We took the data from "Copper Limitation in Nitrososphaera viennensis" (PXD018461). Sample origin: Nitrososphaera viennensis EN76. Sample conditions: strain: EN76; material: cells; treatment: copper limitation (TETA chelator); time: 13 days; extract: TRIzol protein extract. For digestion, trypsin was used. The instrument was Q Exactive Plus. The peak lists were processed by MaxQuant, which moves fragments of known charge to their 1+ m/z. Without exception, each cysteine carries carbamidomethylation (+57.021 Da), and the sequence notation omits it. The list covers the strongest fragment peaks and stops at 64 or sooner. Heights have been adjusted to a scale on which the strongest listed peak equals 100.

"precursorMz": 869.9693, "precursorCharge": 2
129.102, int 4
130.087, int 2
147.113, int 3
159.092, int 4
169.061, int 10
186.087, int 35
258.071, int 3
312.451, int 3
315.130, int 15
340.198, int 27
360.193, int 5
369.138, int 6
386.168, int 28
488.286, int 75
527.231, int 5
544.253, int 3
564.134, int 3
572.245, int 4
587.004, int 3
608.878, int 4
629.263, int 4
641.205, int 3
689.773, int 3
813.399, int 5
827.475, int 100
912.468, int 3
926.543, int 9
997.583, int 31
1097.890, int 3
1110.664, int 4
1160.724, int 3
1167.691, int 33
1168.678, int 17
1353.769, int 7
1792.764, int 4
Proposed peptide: GQEAWGIAVPNKPPFK (99%)
Modified residues: none
Molecular formula: C82H123N21O21
Calculated monoisotopic mass: 1737.9202 Da
Precursor mass error: +2.2 ppm
Bonds covered: 10 of 15
Order not fixed by the main ion series: G1-Q2, P10-K12, P13-F15
Matched peaks:
129.102, int 4 y1-H2O
130.087, int 2 y1-NH3
147.113, int 3 y1
159.092, int 4 immonium W
169.061, int 10 b2-NH3
186.087, int 35 b2
258.071, int 3 none
312.451, int 3 none
315.130, int 15 b3
340.198, int 27 int PNK
360.193, int 5 none
369.138, int 6 b4-NH3
386.168, int 28 b4
488.286, int 75 y4
527.231, int 5 none
544.253, int 3 a5
564.134, int 3 none
572.245, int 4 b5
587.004, int 3 none
608.878, int 4 none
629.263, int 4 b6
641.205, int 3 none
689.773, int 3 none
813.399, int 5 b8
827.475, int 100 y7
912.468, int 3 b9
926.543, int 9 y8
997.583, int 31 y9
1097.890, int 3 none
1110.664, int 4 y10
1160.724, int 3 none
1167.691, int 33 y11
1168.678, int 17 none
1353.769, int 7 y12
1792.764, int 4 none